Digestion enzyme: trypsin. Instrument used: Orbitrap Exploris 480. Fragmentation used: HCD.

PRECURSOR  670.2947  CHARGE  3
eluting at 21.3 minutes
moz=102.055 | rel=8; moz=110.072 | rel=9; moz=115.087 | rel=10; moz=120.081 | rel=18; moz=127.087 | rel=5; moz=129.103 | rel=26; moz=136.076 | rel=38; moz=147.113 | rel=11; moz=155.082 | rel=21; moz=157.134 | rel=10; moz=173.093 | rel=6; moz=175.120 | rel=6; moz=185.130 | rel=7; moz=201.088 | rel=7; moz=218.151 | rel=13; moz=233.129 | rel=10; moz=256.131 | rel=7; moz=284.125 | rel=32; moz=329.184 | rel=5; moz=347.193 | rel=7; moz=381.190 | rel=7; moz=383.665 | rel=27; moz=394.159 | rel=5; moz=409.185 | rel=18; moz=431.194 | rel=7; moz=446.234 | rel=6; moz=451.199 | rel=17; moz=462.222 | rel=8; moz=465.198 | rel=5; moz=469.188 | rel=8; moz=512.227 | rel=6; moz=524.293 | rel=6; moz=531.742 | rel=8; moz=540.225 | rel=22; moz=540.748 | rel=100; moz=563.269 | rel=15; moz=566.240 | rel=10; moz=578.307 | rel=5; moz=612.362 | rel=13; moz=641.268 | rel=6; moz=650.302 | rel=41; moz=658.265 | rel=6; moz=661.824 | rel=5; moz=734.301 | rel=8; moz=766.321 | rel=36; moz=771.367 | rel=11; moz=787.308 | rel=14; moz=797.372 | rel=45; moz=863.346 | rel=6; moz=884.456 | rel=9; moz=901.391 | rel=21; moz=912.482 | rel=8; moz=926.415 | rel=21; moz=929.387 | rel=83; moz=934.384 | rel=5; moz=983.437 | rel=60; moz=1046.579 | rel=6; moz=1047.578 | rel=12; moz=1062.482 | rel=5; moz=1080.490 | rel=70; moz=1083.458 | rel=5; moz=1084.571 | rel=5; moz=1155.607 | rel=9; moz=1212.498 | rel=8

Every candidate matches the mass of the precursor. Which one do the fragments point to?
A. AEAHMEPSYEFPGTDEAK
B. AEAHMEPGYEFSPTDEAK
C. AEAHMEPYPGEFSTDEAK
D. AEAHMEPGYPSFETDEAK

AEAHMEPYPGEFSTDEAK, listed as C.

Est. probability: 98%
Fragment assignments: y1 147.11, y2 218.15, y3 347.19, y4 462.22, y5 563.27, y6 650.30, y7 797.37, y8 926.42, y9 983.44, y10 1080.49, y10++ 540.75, b2 201.09, b4 409.19, b5 540.23, b7 766.32, b7++ 383.67, b8 929.39, b8++ 465.20, b10 1083.46, b11 1212.50, y1-H2O 129.10, y3-H2O 329.18, y10-H2O 1062.48, y10-H2O++ 531.74, a2 173.09, a4 381.19, a5 512.23, a8 901.39, int PG-CO 127.09, int PG 155.08, int PGE 284.13, int PGEF 431.19, int EAHM 469.19, immonium E 102.06, immonium H 110.07, immonium F 120.08, immonium Y 136.08
Probably mixed in: AIASLISVHGDEK/2 at m/z 670.37, with b2 185.13, y7 771.37, y8 884.46, y10 1084.57, y11 1155.61